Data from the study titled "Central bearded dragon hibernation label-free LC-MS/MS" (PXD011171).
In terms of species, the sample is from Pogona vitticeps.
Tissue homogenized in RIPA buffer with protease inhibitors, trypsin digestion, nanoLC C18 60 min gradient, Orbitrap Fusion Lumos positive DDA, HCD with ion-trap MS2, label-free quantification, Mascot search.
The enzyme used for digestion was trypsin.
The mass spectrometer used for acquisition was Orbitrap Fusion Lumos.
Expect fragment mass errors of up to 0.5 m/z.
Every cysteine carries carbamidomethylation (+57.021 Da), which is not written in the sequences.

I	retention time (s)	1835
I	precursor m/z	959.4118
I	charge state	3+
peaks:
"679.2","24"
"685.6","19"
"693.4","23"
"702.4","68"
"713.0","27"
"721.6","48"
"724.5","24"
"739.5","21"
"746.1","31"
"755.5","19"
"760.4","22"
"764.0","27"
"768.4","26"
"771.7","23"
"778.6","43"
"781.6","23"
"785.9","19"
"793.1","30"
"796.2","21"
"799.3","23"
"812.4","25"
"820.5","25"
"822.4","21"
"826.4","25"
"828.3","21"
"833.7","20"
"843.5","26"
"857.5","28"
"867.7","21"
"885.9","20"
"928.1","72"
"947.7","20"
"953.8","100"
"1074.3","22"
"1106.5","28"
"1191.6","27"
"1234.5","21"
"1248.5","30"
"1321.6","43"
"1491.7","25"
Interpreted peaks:
mz,ion
1106.5,y10
1234.5,y11 +Q
1321.6,y12 +S
1491.7,y14 +GL
746.1,y14 2+
843.5,y16 2+ +GH
1191.6,b12
1248.5,b13 +G
693.4,b14 2+ +H
721.6,b15 2+ +G
778.6,b16 2+ +L
885.9,b18 2+ +SQ
1074.3,b21 2+ +SCE
713.0,b15-H2O 2+
953.8,prec-H2O 3+
First choice: SSESGRQESGGEGHGLSQSCEQNAGGQR 0.90
Modified residues: only the fixed ones; Chemical formula: C108H174N42O49S; Monoisotopic mass: 2875.2136 Da; Precursor error: +0.0 ppm; Source protein: LIM domain-containing protein 1 (LIMD1, A0A6J0UHL6); Residues: 255-282; Order not fixed by the main ion series: S1-E12, S19-E21, Q22-R28